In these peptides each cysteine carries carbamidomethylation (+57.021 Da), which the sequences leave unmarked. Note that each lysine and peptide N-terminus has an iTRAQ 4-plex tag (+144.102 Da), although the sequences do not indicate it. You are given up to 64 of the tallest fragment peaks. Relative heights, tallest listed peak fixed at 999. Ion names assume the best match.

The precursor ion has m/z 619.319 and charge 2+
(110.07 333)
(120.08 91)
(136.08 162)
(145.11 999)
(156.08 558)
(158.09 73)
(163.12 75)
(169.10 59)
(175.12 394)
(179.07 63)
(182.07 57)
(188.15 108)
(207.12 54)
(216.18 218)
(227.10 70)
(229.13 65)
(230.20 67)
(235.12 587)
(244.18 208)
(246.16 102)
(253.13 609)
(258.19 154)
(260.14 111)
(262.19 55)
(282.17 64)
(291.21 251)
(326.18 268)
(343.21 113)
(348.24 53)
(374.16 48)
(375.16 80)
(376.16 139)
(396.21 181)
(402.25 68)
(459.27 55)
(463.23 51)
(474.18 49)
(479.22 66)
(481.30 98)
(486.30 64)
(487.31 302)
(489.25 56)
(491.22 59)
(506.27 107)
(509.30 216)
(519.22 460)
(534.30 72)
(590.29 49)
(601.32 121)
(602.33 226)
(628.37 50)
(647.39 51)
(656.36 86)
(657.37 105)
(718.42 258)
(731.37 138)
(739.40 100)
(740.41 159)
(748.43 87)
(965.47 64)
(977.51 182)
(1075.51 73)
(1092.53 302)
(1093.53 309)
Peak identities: 136.08 = immonium Y, 145.11 = tag ion, 158.09 = y1-NH3, 175.12 = y1, 229.13 = y2-NH3, 246.16 = y2, 260.14 = b1, 326.18 = y3-NH3, 343.21 = y3, 489.25 = y4-NH3, 491.22 = a4, 506.27 = y4, 519.22 = b4, 602.33 = y5-NH3, 718.42 = y6, 731.37 = b6, 977.51 = y9
Peptide call: DGSDVIYPAR with an M+1 precursor (0.85)
PTMs: only the fixed ones
Calculated monoisotopic mass: 1235.6268 Da
Precursor neutral mass: 1236.623 Da (M+1 peak)
Stretches of unproven order: G2-D4, V5-I6

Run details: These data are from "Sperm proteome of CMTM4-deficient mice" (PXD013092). Organism(s): Mus musculus. The sample: material: sperm; itraq mix: Cmtm4 knockout and wild type. Digestion protease: trypsin. Analysis was carried out on Q Exactive.